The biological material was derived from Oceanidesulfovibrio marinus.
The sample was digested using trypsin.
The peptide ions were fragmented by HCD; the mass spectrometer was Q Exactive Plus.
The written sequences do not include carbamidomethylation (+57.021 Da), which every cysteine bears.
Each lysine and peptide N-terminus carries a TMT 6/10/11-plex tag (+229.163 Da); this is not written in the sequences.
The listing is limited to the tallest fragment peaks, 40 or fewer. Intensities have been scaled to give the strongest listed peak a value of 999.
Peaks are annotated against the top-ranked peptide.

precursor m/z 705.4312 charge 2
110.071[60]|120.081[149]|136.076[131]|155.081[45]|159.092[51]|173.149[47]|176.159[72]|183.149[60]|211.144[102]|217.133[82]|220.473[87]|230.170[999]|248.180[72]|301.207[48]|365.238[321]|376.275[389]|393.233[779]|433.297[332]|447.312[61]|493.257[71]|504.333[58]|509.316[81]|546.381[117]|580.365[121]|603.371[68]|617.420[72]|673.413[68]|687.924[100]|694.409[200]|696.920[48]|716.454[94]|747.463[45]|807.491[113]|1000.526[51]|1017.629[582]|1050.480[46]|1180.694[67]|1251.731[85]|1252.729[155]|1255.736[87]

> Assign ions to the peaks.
{"imm. F": 120.081, "imm. Y": 136.076, "internal-PL-CO": 183.149, "internal-PL": 211.144, "cleaved tag": 230.170, "a1": 365.238, "y1": 376.275, "b1": 393.233, "y2": 433.297, "y7 2+": 509.316, "y3": 580.365, "b3": 603.371, "y4": 694.409, "precursor-NH3 2+": 696.920, "b4": 716.454, "y5": 807.491, "y7": 1017.629}

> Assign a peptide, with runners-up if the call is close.
YPLINFGK (0.99)

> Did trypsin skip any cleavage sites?
No missed cleavages.

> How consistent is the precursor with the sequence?
Theoretical m/z = 705.4315, thus error = -0.4 ppm.